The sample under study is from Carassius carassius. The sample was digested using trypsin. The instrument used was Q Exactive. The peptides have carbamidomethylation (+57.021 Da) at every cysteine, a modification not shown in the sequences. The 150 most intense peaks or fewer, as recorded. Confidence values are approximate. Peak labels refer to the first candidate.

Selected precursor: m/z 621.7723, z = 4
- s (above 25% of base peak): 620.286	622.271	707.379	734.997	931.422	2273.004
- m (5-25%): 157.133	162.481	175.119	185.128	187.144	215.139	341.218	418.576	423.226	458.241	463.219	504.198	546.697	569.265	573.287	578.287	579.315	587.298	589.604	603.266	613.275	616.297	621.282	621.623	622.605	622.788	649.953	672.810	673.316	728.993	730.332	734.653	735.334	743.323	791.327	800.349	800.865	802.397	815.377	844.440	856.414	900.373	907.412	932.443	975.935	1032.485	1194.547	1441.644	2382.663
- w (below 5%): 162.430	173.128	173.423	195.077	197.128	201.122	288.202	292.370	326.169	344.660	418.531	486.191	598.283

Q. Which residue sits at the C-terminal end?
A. Arginine (R)

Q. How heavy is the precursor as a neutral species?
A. 2483.060 Da, which is the difference m/z − 1.00728 multiplied by 4.

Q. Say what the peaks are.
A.
| m/z | ion |
|---|---|
| 175.119 | y1 |
| 288.202 | y2 |
| 707.379 | y6 |
| 844.440 | y7 |
| 458.241 | y8^2+ |
| 672.810 | y12^2+ |
| 730.332 | y13^2+ |
| 185.128 | b2 |
| 573.287 | b6 |
| 344.660 | b7^2+ |
| 578.287 | y10-NH3^2+ |
| 1441.644 | y13-H2O |
| 800.349 | y15-H3PO4^2+ |
| 907.412 | y17-H3PO4^2+ |
| 975.935 | y18-H3PO4^2+ |
| 2273.004 | y22-H3PO4 |
| 856.414 | b9-H3PO4 |
| 157.133 | a2 |

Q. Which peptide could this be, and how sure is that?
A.
- LAGGHHDVS[Phospho]ADGDQEAHSNAFIR [99%]

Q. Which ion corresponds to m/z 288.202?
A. Ion: y2. m/z: 288.202. Corresponds to the last 2 residues (IR), charge 1+.

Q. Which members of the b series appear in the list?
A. b2, b6 and b7.

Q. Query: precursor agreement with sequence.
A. Referenced to the computed m/z of 621.7727, the error is -0.6 ppm.

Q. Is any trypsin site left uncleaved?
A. No site was missed.